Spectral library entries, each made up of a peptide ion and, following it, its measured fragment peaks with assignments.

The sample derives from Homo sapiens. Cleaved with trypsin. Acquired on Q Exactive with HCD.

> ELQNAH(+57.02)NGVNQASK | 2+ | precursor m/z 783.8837
101.071[50] "imm(Q)"
110.071[33] "imm(H)"
129.067[6]
129.102[79] "y1-18"
130.087[24] "y1-17"
132.077[7]
136.076[6]
147.113[45] "y1"
166.087[5]
167.093[60]
175.120[22]
197.129[20]
215.139[41] "a2"
216.137[16] "y2-18"
225.124[24] "b2-18"
226.083[8]
226.120[6]
234.145[91] "y2"
242.151[7] "internal LQ"
243.110[29] "internal QN"
243.135[16] "b2"
249.099[6]
258.144[25]
266.125[8] "internal AH(+57.02)"
286.142[17]
305.183[46] "y3"
314.147[14] "internal QNA"
353.185[19] "b3-18"
371.195[13] "b3"
414.237[13]
433.243[16] "y4"
490.234[32]
505.255[6]
515.335[14]
536.286[5]
539.266[6]
542.287[6]
547.286[24] "y5"
556.278[20] "b5"
654.303[8] "y12-17^2+"
678.356[6]
679.353[100]
703.379[22] "y7"
732.343[8] "b6-18"
739.354[5]
740.365[7]
750.361[22] "b6"
766.365[16]
774.881[23] "precursor-18^2+"
775.373[33] "precursor-17^2+"
817.418[26] "y8"
903.402[5] "b8-18"
994.480[7] "y9-17"
1002.477[8] "b9-18"
1011.500[48] "y9"
1020.487[21] "b9"
1082.540[15] "y10"
1117.522[7]
1134.530[18] "b10"
1179.548[6] "y11-17"
1196.578[18] "y11"
1262.589[8] "b11"
1316.610[7] "b12-17"
1333.628[22] "b12"
Probability: 0.90

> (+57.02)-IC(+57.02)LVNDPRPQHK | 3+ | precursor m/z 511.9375
101.071[7] "imm(Q)"
101.108[2] "imm(K)"
102.055[6]
110.071[37] "imm(H)"
116.071[6]
120.081[12]
127.086[8]
129.102[37] "y1-18"
130.086[16] "y1-17"
133.043[6] "imm(C(cam))"
133.086[8]
136.076[10]
141.103[2]
143.118[100] "a1"
147.113[26] "y1"
156.076[4]
157.097[4]
167.081[3]
175.119[5]
177.102[5]
183.112[4]
185.092[5]
185.165[10] "internal LV-28"
187.144[7]
188.140[11]
195.113[6]
213.123[5]
213.160[6] "internal LV"
215.140[2]
229.155[11]
231.097[4]
240.135[8]
246.127[19] "internal C(+57.02)L-28"
249.107[5]
254.162[8] "internal PR"
258.126[5]
274.123[14] "internal C(+57.02)L"
284.124[10]
284.166[5]
294.672[5]
303.149[5] "a2"
329.146[3] "internal VND"
331.144[17] "b2"
353.218[8]
368.173[2]
372.717[10]
381.722[42] "y6^2+"
396.169[8]
415.255[13]
430.229[7] "y7-18^2+"
444.229[11] "b3"
458.735[5]
479.269[6] "internal PRPQ"
495.223[8]
509.281[5] "y4"
545.788[2] "y9^2+"
588.335[2]
602.254[4]
602.335[5] "y10^2+"
602.837[6] "y10^2+ 13C"
616.332[11] "internal PRPQH"
634.344[12]
682.347[4] "y11^2+"
762.438[20] "y6"
Probability: 0.90

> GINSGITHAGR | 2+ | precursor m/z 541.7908
101.071[4]
102.055[6]
110.072[15] "imm(H)"
112.076[10]
113.071[4]
116.071[4]
120.081[6]
127.087[6]
129.103[15]
130.087[44]
131.082[4]
136.076[14]
141.066[4]
143.118[100] "a2"
147.113[6]
157.062[4]
157.097[15]
158.092[4] "y1-17"
159.077[10]
167.093[5]
171.113[29] "b2"
174.087[7] "internal NS-28"
175.108[32]
175.120[14] "y1"
183.113[17]
185.092[22]
201.124[13]
202.083[16] "internal NS"
203.103[21]
211.106[5]
232.141[11] "y2"
234.145[11]
239.115[4] "internal TH"
240.135[5]
242.114[4]
245.077[5]
259.104[8] "internal NSG"
285.156[9] "b3"
286.139[6]
289.161[4]
303.178[15] "y3"
360.199[20]
399.714[6] "y8^2+"
412.184[4] "b5-17"
413.240[7]
440.238[18] "y4"
448.226[4] "y9-17^2+"
456.737[12] "y9^2+"
473.285[18]
473.742[8]
524.270[7]
533.280[4] "precursor-17^2+"
611.268[6]
636.347[15]
654.370[10] "y6"
711.391[25] "y7"
723.381[13]
780.402[34] "b8"
798.423[26] "y8"
855.335[7]
863.438[4]
881.449[51]
895.444[6] "y9-17"
912.467[30] "y9"
Probability: 0.99

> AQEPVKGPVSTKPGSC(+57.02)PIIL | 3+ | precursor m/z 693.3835
102.055[8] "imm(E)"
120.081[45]
129.102[98]
130.086[26]
132.102[22] "y1"
147.113[44]
155.081[7]
166.050[10]
169.133[8]
172.108[7] "a2"
183.077[39] "b2-17"
183.149[58]
186.124[10]
200.103[100] "b2"
211.144[10]
240.134[9]
245.186[56] "y2"
258.145[26]
276.155[27]
277.119[6]
312.118[8] "b3-17"
325.223[17] "internal PVK"
329.146[36] "b3"
382.245[6] "internal PVKG"
384.188[6]
402.144[15] "internal PGSC(+57.02)"
423.224[20]
522.293[23]
525.267[7] "b5"
530.238[9]
536.280[6]
578.366[7] "internal PVKGPV"
584.286[8]
612.279[9] "internal PGSC(+57.02)PI"
637.319[7]
648.345[9]
683.854[10]
684.352[16]
708.353[11]
710.383[8] "b7"
718.317[8]
739.413[16]
740.398[10]
753.411[11]
766.908[13]
794.924[8]
803.411[6] "b16-18^2+"
803.927[18]
812.412[31] "b16^2+"
821.441[11]
863.426[23]
900.466[6]
903.484[16]
906.505[13] "b9"
908.482[6] "b18-18^2+"
917.481[31] "b18^2+"
928.456[7]
962.491[18]
984.506[7]
1094.587[8] "b11"
1109.563[10]
1222.677[6] "b12"
1238.608[9]
1256.615[12]
Probability: 0.99